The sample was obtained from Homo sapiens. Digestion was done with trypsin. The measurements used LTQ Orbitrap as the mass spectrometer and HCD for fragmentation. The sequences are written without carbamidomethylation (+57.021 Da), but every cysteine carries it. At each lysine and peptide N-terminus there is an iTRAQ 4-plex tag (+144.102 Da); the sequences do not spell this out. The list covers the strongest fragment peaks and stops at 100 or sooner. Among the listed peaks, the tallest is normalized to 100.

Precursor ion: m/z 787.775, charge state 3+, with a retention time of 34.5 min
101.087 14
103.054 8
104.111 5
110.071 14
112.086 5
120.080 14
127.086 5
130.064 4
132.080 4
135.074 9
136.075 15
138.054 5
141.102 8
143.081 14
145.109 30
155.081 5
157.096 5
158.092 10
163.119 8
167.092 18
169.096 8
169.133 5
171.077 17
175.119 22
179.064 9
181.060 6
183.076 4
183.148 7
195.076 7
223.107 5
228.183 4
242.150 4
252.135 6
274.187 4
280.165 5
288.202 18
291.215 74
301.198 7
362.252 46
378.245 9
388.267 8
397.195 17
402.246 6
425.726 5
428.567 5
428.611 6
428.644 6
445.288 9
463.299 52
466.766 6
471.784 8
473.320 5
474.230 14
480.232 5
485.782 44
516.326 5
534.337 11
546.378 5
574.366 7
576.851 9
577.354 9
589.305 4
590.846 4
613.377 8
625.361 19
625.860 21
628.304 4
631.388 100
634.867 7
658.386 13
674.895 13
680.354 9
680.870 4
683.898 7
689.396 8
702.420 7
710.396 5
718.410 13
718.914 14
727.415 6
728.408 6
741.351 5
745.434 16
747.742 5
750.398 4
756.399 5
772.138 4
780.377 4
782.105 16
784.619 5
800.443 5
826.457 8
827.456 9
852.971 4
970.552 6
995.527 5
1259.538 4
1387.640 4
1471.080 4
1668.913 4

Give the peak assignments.
291.215 y1 +K
362.252 y2 +A
463.299 y3 +T
534.337 y4 +A
631.388 y5 +P
745.434 y6 +N
995.527 y8 +SY
397.195 b2 +HD
970.552 b6
485.782 b6 2+
590.846 b8 2+ +PI
683.898 b10 2+ +SV
727.415 b11 2+ +S
274.187 y1-NH3
445.288 y3-H2O
516.326 y4-H2O
613.377 y5-H2O
728.408 y6-NH3
480.232 b3-H2O
680.354 b5-H2O
625.361 b9-H2O 2+
674.895 b10-H2O 2+
718.410 b11-H2O 2+
782.105 precursor-NH3 3+
141.102 internal PA-CO
169.096 internal PA
473.320 internal SLK
574.366 internal TSLK
110.071 immonium H
136.075 immonium Y
145.109 whole tag
625.860 b9-H2O 2+ isotope
718.914 b11-H2O 2+ isotope

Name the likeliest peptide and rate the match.
HDTSLKPISVSYNPATAK
P(correct): 0.99
Other candidates: -

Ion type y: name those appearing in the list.
y1, y2, y3, y4, y5, y6 and y8.

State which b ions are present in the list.
b2, b6, b8, b10 and b11.

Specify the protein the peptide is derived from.
Carbonic anhydrase 1 (CA1, P00915), residues 41 to 58.

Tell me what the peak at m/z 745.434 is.
Peak at m/z 745.434, assigned y6: the last 6 residues (NPATAK), charge 1+.